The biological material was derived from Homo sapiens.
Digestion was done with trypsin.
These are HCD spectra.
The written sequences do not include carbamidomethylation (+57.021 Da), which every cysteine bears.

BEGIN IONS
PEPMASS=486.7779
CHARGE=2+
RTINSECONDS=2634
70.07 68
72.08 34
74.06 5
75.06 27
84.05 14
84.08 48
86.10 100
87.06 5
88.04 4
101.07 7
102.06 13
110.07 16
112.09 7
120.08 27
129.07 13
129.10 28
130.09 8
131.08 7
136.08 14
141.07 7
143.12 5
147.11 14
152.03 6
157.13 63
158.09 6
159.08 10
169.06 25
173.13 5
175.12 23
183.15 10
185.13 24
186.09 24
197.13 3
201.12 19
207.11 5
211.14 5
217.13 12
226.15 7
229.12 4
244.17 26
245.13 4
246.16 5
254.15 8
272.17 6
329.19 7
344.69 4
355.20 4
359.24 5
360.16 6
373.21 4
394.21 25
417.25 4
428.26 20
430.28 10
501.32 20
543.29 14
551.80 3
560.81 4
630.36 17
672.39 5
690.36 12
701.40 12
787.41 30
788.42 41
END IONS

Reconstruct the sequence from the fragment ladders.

Precursor (2+) at m/z 486.7779: neutral mass 971.541 Da.

y series from the C-terminal end, starting value H2O + H+ (19.018):
y1 175.12: +156.10 = R
y2 246.16: +71.04 = A
y3 359.24: +113.08 = L/I
y4 430.28: +71.04 = A
y5 501.32: +71.04 = A
y6 630.36: +129.04 = E
y7 701.40: +71.04 = A
y8 788.42: +87.02 = S
Whole peptide (MH+) minus the last y ion: 184.13 = perhaps A + L/I (order unknown)

That gives [184.13 Da]SAEAALAR; these steps do not settle the rest. Read L as L or I.

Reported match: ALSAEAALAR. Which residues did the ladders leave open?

The gap of 184.13 is AL, calculated 184.121.
Its calculated mass is 971.540 Da, and the precursor gives 971.541.

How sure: 0.99
Fragment annotation:
84.05: Imm-E-H2O
86.10: Imm-L/I
102.06: Imm-E
112.09: Imm-R-NH3
157.13: a2
158.09: y1-NH3
175.12: y1
185.13: b2
244.17: a3
246.16: y2
254.15: b3-H2O
359.24: y3
430.28: y4
501.32: y5
630.36: y6
701.40: y7
788.42: y8
Probably co-isolated: GQPFDVGPR/2 at m/z 486.75, with b2 186.09, y3 329.19, y4 428.26, y5 543.29, y6 690.36, y7 787.41